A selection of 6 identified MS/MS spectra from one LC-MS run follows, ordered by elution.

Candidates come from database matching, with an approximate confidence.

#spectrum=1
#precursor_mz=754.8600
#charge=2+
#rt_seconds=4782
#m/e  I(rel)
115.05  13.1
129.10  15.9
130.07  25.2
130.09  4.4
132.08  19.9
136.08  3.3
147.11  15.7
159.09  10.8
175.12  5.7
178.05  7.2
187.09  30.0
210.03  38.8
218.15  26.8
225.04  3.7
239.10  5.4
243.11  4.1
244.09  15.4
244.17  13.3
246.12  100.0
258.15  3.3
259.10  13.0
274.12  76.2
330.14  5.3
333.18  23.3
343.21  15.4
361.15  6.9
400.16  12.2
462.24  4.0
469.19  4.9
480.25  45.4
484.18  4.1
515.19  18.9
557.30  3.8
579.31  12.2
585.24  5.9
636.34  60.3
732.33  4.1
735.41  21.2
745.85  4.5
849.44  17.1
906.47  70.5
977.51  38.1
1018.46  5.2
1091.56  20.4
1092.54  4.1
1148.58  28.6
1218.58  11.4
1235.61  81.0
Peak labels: y1 +K at 147.11, y2 +A at 218.15, y3 +D at 333.18, y4 +F at 480.25, y5 +V at 579.31, y6 +G at 636.34, y7 +V at 735.41, y8 +N at 849.44, y9 +G at 906.47, y10 +A at 977.51, y11 +N at 1091.56, y12 +G at 1148.58, y13 +S at 1235.61, b2 +SW at 274.12, b3 +S at 361.15, y1-H2O at 129.10, y1-NH3 at 130.09, y4-H2O at 462.24, y13-NH3 at 1218.58, b4-H2O at 400.16, b5-NH3 at 515.19, b6-H2O at 585.24, a2 at 246.12, prec-H2O 2+ at 745.85, internal-GNA at 243.11, internal-SGN at 259.10, internal-SGNA at 330.14, Imm-W at 159.09
Candidate: SWSGNAGNVGVFDAK, firm
PTMs: none

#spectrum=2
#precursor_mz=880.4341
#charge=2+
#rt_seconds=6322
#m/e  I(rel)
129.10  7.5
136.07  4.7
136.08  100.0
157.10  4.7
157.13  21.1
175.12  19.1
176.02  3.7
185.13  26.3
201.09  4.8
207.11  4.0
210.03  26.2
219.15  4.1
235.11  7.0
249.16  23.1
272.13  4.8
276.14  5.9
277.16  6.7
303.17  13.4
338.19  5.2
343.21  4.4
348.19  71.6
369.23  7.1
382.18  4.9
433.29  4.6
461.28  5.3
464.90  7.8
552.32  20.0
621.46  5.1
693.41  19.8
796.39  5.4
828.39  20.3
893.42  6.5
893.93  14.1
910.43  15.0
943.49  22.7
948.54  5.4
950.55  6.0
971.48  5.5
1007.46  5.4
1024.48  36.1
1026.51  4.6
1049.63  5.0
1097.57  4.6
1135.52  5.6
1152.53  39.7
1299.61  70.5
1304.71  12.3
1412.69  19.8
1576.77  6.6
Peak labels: y1 +R at 175.12, y2 +Y at 338.19, y4 +TL at 552.32, y6 +ED at 796.39, y7 +N at 910.43, y8 +N at 1024.48, y9 +Q at 1152.53, y10 +F at 1299.61, y11 +I at 1412.69, b2 +AL at 185.13, b3 +Y at 348.19, b4 +I at 461.28, y8-NH3 at 1007.46, y9-NH3 at 1135.52, a2 at 157.13, internal-LY-CO at 249.16, internal-FQ at 276.14, internal-LY at 277.16, Imm-Y at 136.08
Candidate: ALYIFQNNEDTLYR, firm
PTMs: none

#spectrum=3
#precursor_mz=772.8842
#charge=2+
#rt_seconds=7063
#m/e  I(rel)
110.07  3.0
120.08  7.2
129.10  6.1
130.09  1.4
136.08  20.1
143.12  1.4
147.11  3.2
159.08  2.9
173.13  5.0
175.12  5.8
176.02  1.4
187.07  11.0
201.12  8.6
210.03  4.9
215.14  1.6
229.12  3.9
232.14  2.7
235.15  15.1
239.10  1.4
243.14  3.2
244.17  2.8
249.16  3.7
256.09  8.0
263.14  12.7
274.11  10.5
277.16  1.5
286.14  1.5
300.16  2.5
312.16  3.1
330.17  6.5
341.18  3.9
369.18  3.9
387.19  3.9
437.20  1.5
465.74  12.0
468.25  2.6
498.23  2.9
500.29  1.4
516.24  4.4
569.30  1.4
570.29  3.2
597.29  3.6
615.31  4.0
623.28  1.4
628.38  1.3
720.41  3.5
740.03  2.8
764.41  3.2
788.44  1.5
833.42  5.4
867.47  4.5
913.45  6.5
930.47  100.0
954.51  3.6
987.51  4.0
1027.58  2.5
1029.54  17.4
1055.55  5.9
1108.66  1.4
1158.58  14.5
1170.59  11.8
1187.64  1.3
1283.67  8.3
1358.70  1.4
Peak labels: y1 +R at 175.12, y3 +MM at 437.20, y4 +W at 623.28, y6 +PL at 833.42, y7 +P at 930.47, y7 2+ at 465.74, y8 +V at 1029.54, y9 +E at 1158.58, y11 +SL at 1358.70, b2 +GE at 187.07, b3 +S at 274.11, b4 +L at 387.19, b5 +E at 516.24, b6 +V at 615.31, y7-NH3 at 913.45, b3-H2O at 256.09, b4-H2O at 369.18, b6-H2O at 597.29, a2 at 159.08, internal-SL-CO at 173.13, internal-SL at 201.12, internal-LE-CO at 215.14, internal-EV at 229.12, internal-LE at 243.14, internal-ESL-H2O at 312.16, internal-ESL at 330.17
Candidate: GESLEVPPLWMMR, firm
PTMs: none
Probably mixed in: VYLDTSFFNQLAK, 2+, precursor 773.41. Ions: y1 at 147.11, b2 at 263.14, y6 at 720.41, y7 at 867.47, y8 at 954.51, y9 at 1055.55, y10 at 1170.59, y11 at 1283.67

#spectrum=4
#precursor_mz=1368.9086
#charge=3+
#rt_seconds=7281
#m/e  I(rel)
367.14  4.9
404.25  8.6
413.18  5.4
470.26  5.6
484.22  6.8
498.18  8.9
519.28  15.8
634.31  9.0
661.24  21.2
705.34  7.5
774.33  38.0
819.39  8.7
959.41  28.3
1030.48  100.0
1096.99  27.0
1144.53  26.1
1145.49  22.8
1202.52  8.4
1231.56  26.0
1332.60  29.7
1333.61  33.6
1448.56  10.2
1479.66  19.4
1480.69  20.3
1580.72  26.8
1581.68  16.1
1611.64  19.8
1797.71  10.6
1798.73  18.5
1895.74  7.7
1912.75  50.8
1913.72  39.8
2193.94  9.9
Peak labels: y4 at 404.25, y5 +D at 519.28, y6 +D at 634.31, y7 +A at 705.34, y8 +N at 819.39, y10 +PN at 1030.48, y11 +N at 1144.53, y12 +S at 1231.56, y13 +T at 1332.60, y14 +F at 1479.66, y15 +T at 1580.72, y21 2+ at 1096.99, b3 +NHD at 367.14, b4 +M at 498.18, b5 +Y at 661.24, b6 +I at 774.33, b8 +GQ at 959.41, b9 +W at 1145.49, b10 +G at 1202.52, b12 +MD at 1448.56, b13 +Y at 1611.64, b14 +W at 1797.71, b15 +D at 1912.75, b15-NH3 at 1895.74, internal-PNSN at 413.18, internal-PNSNA at 484.22, y13 isotope at 1333.61
Candidate: NHDMYIGQWGMDYWDPNSNAETFTSNPNNADDGTVK, firm
PTMs: none

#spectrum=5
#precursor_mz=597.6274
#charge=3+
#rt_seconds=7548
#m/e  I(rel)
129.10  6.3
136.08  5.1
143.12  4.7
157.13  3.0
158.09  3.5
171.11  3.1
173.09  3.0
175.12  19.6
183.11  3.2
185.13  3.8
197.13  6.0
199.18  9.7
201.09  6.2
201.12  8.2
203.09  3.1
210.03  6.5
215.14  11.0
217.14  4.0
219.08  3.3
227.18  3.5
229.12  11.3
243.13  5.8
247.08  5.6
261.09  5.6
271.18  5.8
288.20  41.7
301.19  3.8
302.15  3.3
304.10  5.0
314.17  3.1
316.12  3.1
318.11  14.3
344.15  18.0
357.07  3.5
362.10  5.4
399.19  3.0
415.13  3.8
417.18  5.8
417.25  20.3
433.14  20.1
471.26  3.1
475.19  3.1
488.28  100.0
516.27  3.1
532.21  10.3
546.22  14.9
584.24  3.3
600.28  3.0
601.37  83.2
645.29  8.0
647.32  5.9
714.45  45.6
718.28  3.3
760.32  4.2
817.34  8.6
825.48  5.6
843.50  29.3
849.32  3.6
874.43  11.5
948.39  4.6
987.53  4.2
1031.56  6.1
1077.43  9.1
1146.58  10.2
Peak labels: y1 +R at 175.12, y2 +I at 288.20, y3 +E at 417.25, y4 +A at 488.28, y5 +I at 601.37, y5 2+ at 301.19, y6 +L at 714.45, y7 +E at 843.50, y9 +GM at 1031.56, y10 +D at 1146.58, b2 +LD at 229.12, b3 +D at 344.15, b4 +M at 475.19, b5 +A at 546.22, b6 +V at 645.29, b7 +D at 760.32, b8 +G at 817.34, b9 +M at 948.39, b10 +E at 1077.43, y1-NH3 at 158.09, y2-NH3 at 271.18, y4-NH3 at 471.26, y7-H2O at 825.48, a2 at 201.12, internal-AV-CO at 143.12, internal-IA-CO at 157.13, internal-AV at 171.11, internal-AE-CO at 173.09, internal-IA at 185.13, internal-LI-CO at 199.18, internal-AE at 201.09, internal-MA at 203.09, internal-DM-CO at 219.08, internal-LI at 227.18, internal-DM at 247.08, internal-ME at 261.09, internal-MAV at 302.15, internal-DGM at 304.10, internal-DMA at 318.11, internal-DDM at 362.10, internal-DMAV at 417.18, internal-DDMA at 433.14
Candidate: LDDMAVDGMELIAEIR, firm
PTMs: none
Probably mixed in: ELAEDIMLGAVMFGHR, 3+, precursor 596.96. Ions: b2 at 243.13, b3 at 314.17, y4 at 516.27, y5 at 647.32, y8 at 874.43, y9 at 987.53

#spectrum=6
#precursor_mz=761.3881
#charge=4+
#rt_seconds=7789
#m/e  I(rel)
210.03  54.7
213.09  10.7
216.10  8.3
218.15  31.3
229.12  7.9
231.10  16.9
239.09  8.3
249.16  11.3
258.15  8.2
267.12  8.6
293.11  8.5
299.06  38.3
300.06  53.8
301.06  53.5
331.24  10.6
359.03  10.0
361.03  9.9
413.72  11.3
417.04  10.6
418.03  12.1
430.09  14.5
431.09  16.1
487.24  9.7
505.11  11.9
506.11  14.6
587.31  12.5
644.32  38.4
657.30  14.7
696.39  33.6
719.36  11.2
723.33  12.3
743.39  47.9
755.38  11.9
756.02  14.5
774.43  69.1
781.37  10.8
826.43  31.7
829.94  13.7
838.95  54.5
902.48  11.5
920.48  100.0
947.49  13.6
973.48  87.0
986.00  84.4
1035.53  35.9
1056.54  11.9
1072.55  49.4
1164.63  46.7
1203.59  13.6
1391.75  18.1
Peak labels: y2 +AK at 218.15, y3 +I at 331.24, y11 at 1164.63, y13 +NI at 1391.75, y13 2+ at 696.39, y15 2+ +GV at 774.43, y16 2+ +E at 838.95, y17 2+ +Y at 920.48, y18 2+ +M at 986.00, y19 2+ +V at 1035.53, b7 at 644.32, b8 +V at 743.39, b10 +TE at 973.48, b10 2+ at 487.24, b11 +V at 1072.55, b12 +M at 1203.59, y16-H2O 2+ at 829.94, b9-H2O at 826.43, b9-H2O 2+ at 413.72, internal-TE-H2O at 213.09, internal-EV at 229.12, internal-TE at 231.10, internal-GVT at 258.15, internal-YE at 293.11
Candidate: KAMNAAGVTEVMYEGVNIGDKDFSALIAK, good
PTMs: none

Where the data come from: Proteolysis was carried out with trypsin. Data were collected on Q Exactive.